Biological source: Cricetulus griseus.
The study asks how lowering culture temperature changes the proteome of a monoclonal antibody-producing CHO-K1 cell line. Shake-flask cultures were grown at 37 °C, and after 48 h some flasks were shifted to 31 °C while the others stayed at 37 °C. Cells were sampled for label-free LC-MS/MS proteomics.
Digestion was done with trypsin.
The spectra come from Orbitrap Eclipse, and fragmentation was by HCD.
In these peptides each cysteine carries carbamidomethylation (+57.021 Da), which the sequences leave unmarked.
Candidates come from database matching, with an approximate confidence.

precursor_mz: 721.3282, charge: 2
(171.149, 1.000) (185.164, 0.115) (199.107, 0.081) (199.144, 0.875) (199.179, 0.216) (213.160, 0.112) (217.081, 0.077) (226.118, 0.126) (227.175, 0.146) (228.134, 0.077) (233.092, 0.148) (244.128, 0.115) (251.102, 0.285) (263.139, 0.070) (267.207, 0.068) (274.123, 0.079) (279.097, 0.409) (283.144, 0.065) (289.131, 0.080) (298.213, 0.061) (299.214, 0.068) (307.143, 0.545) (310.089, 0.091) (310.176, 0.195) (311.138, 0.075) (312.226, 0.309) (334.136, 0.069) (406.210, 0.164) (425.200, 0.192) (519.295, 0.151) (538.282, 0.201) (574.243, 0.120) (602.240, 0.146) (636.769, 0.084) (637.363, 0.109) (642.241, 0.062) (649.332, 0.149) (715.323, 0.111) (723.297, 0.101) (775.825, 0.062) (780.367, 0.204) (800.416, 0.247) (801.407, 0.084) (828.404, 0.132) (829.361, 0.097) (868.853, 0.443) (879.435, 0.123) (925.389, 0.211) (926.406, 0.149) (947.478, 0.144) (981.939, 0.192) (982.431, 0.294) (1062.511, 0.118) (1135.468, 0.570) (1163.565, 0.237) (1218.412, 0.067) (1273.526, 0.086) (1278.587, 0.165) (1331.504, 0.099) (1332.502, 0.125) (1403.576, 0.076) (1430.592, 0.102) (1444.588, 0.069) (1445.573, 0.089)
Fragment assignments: y2 +KY = 310.176, y3 +D = 425.200, y4 +L = 538.282, y5 +V = 637.363, y6 +Y = 800.416, y7 +F = 947.478, y8 +D = 1062.511, y9 +T = 1163.565, y10 +D = 1278.587, b2 +YD = 279.097, b5 +TDF = 642.241, a2 = 251.102
Top candidate: YDTDFYVLDKY [0.99]
Modifications: none
Theoretical neutral mass: 1440.6449 Da
Error: -2.1 ppm
Intensity explained: 21%
Bonds covered: 9 of 10
Order taken from the database: K10-Y11